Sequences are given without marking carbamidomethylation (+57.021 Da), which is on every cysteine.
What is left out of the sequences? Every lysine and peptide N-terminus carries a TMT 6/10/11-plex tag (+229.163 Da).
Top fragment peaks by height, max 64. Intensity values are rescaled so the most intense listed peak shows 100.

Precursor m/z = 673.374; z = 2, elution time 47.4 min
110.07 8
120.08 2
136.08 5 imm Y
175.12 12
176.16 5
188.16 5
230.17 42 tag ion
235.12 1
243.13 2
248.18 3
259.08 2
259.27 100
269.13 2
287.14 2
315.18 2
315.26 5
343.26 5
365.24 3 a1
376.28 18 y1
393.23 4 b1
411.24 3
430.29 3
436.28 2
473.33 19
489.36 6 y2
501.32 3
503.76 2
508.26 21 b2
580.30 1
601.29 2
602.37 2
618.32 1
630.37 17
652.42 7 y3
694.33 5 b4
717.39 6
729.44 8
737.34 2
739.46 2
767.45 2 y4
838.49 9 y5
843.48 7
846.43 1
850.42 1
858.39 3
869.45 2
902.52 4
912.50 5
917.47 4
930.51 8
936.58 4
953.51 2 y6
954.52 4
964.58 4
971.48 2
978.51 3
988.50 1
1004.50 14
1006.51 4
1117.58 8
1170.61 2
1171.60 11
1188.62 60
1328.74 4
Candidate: YN(+0.98)ADYIK
Reliability: very strong, 99%
Intensity explained: 24%
Bond coverage: 6 of 6
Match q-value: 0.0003
Species: Bacillus subtilis
Order taken from the database: none

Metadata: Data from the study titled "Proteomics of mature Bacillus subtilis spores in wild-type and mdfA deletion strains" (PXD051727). Species: Bacillus subtilis PY79. Experimental condition: strain: PY79; material: mature spores; extract: high pH reversed-phase peptide fraction; fraction: 2. Proteins were digested with trypsin. The mass spectrometer used for acquisition was Orbitrap Fusion.